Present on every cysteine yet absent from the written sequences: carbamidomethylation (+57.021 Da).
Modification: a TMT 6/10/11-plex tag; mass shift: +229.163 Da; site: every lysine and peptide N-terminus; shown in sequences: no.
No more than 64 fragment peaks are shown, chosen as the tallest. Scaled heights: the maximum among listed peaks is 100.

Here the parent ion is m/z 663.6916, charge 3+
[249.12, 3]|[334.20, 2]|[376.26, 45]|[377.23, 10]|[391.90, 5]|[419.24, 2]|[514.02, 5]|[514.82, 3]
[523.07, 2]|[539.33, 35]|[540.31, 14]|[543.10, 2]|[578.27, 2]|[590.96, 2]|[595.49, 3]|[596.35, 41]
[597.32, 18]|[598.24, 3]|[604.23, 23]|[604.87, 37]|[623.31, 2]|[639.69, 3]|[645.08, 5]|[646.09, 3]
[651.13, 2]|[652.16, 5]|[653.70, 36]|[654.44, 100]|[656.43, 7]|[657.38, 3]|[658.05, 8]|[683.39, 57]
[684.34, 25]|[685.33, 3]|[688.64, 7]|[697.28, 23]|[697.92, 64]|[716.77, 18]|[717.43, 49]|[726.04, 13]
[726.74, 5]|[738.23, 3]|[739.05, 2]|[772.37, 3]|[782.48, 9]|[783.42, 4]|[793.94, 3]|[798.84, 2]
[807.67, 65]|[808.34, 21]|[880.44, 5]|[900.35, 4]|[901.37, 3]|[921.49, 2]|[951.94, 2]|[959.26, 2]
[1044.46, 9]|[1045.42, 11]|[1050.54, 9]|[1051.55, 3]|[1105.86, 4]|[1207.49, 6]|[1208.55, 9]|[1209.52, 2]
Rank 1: VDLVDESGYVSGYK
Estimated probability: 0.99
Not ruled out: none found
Monoisotopic mass: 1988.0508 Da | Precursor mass error: +1.1 ppm | Matched intensity: 53% | Cleavages seen: 8 of 13 | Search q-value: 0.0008 | Observed mass: 1988.053 Da
Labelled peaks: [(376.26, "y1"), (539.33, "y2"), (596.35, "y3"), (683.39, "y4"), (782.48, "y5"), (391.90, "y5(2+)"), (656.43, "b4"), (900.35, "b6"), (1044.46, "b8"), (1207.49, "b9"), (604.23, "b9(2+)"), (653.70, "b10(2+)"), (697.28, "b11(2+)"), (726.04, "b12(2+)"), (807.67, "b13(2+)"), (716.77, "y11(2+) or b12-H2O(2+)"), (377.23, "y1 M+1"), (540.31, "y2 M+1"), (597.32, "y3 M+1"), (657.38, "b4 M+1"), (684.34, "y4 M+1"), (783.42, "y5 M+1")]

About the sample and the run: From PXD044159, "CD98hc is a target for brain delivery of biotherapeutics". Sample source (organism): Homo sapiens. The protease here was trypsin. Tandem mass spectra were obtained on Orbitrap Fusion by means of CID fragmentation. Fragment tolerance: 0.5 m/z.